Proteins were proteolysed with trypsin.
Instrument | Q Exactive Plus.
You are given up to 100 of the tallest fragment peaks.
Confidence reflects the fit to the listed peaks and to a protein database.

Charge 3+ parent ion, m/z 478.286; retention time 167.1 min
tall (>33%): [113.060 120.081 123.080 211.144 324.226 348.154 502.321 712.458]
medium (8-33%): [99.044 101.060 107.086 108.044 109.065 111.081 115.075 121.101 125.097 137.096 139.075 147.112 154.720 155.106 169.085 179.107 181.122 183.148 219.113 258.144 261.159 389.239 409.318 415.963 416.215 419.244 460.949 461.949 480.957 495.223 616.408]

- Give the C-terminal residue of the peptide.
  Residue: lysine (K).

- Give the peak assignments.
  y1 +K (147.112), y3 +IE (389.239), y4 +L (502.321), y6 +PL (712.458), b2 +FA (219.113), b3 +E (348.154), b4 +F (495.223), y2-18 (258.144), int LLP (324.226), imm(F) (120.081)

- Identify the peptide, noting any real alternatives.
  FAEFLLPLLIEK
Probability: 0.99

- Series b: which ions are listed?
  b2, b3 and b4.

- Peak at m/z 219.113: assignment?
  m/z 219.113 is labelled b2, which refers to the first 2 residues (FA), charge 1+.